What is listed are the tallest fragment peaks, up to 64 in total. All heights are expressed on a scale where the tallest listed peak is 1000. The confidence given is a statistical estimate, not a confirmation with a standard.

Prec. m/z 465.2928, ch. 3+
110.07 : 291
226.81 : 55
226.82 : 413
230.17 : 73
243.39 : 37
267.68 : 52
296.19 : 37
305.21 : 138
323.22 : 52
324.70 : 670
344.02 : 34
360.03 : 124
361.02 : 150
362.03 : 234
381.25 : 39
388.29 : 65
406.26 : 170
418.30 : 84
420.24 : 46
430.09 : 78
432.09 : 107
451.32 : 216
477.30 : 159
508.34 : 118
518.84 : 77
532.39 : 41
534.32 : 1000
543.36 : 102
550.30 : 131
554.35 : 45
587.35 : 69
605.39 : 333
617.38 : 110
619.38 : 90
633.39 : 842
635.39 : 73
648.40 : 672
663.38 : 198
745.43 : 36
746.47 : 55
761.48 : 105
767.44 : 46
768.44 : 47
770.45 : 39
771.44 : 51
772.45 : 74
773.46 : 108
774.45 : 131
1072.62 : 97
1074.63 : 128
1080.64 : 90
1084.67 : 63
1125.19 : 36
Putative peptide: [TMTpro]-TAGVIGT[Dehydrated]GK[TMTpro] - 0.90
PTMs: a TMTpro tag on the N-terminus, dehydration on T7 and a TMTpro tag on K9
Chemical formula: C50[13C]14H110N12[15N]4O17
Calculated mass: 1392.8586 Da
Error: -1.4 ppm
Matched intensity: 55%
Cleavages seen: 8 of 8
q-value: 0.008
Neutral mass: 1392.857 Da
Assignments:
| m/z | ion |
|---|---|
| 296.19 | y3^2 |
| 305.21 | intact tag |
| 324.70 | y4^2 |
| 381.25 | y5^2 |
| 406.26 | b1 |
| 451.32 | y1 |
| 477.30 | b2 |
| 508.34 | y2 |
| 534.32 | b3 |
| 605.39 | a4 |
| 633.39 | b4 |
| 648.40 | y4 |
| 746.47 | b5 |
| 761.48 | y5 |

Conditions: Protease: trypsin. Run on Orbitrap Fusion Lumos.